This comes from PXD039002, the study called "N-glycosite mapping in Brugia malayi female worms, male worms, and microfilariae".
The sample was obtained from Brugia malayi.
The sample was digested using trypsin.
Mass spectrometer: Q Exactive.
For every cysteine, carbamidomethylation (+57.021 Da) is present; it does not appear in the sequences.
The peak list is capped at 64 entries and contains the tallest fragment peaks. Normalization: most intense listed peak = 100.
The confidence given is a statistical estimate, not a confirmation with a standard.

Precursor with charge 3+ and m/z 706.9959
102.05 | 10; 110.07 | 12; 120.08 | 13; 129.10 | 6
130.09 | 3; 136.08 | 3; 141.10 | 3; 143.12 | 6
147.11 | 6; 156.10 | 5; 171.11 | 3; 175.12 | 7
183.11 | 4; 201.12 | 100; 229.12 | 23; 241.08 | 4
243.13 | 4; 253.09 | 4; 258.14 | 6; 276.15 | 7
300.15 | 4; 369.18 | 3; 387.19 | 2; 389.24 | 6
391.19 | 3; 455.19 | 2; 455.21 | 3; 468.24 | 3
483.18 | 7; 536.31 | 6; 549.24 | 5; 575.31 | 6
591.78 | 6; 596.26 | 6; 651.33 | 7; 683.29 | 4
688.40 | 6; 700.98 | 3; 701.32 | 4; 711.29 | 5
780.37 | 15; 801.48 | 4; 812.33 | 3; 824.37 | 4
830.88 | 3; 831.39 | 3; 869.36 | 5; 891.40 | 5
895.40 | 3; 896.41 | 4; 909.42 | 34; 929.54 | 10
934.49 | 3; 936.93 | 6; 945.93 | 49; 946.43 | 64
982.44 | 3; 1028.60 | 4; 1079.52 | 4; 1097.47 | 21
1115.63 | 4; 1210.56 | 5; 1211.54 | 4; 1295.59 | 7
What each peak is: 102.05: E immonium, 110.07: H immonium, 120.08: F immonium, 129.10: y1-H2O, 130.09: y1-NH3, 143.12: GI-CO internal, 147.11: y1, 171.11: GI internal, 201.12: a2, 229.12: b2, 243.13: IE internal, 253.09: DH internal, 258.14: y2-H2O, 276.15: y2, 300.15: EGI internal, 387.19: ISEG internal, 389.24: y3, 455.21: y7 2+, 483.18: TEDH internal, 536.31: y4, 549.24: b10 2+, 651.33: y5, 683.29: a6, 700.98: precursor-H2O 3+, 701.32: precursor-NH3 3+, 711.29: b6, 780.37: y6, 824.37: b7, 830.88: y14 2+, 831.39: y14 2+ M+1, 891.40: y7-H2O, 895.40: y15 2+, 909.42: y7, 936.93: y16-H2O 2+, 945.93: y16 2+, 946.43: y16 2+ M+1, 1079.52: y9, 1097.47: b10, 1210.56: b11, 1295.59: y11
Hits:
  DITEDHISEGIEEDFLEK 0.99
Modified residues: none
Elemental formula: C91H139N21O37
Bond coverage: 14 of 17
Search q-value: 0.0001
Source protein: Oxidored_FMN domain-containing protein (Bm7866, A0A4E9ETA3)
Residues: 819-836